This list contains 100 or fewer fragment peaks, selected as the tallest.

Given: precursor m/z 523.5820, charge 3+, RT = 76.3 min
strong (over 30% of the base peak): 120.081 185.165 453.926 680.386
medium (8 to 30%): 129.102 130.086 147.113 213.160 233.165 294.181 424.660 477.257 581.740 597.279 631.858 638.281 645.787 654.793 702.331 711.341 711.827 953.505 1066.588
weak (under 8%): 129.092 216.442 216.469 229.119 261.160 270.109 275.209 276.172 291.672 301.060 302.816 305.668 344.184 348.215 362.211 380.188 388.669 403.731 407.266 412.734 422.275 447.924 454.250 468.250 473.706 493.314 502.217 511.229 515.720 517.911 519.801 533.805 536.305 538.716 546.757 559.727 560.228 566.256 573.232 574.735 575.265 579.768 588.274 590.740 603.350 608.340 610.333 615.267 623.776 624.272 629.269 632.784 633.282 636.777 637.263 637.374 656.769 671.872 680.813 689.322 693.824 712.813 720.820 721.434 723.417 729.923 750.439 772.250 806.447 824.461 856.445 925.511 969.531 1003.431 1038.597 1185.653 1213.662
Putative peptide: FLDTAFDLDAFKK plus a calcium ion in place of two protons (+37.947 Da), site not determined - fairly confident
From protein: 2-oxoglutarate dehydrogenase complex component E1 (Ogdh, Q60597); Residues: 1009-1021; Observed mass: 1567.724 Da
Fragment annotation: F immonium at 120.081, y1-H2O at 129.102, y1-NH3 at 130.086, y1 at 147.113, a2 at 233.165, b2 at 261.160, y2 at 275.209, y3 at 422.275, y4 at 493.314, p-NH3^3 at 517.911, y9^2 at 546.757, y10-H2O^2 at 588.274, y10^2 at 597.279, y5 at 608.340, y11-H2O^2 at 645.787, y11^2 at 654.793, y12-H2O^2 at 702.331, y12^2 at 711.341, b12^2 at 711.827, y6 at 721.434

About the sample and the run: The analysed material came from Mus musculus. Sample conditions: strain: NRAS-mutated mouse melanoma cells; material: cultured melanoma cells; medium: HAM F-12 with 10% fetal bovine serum; extract: anti-ARAF immunoprecipitation, on-bead tryptic digest. Protein digestion was performed with trypsin. How were the spectra acquired? On Q Exactive HF-X, using HCD.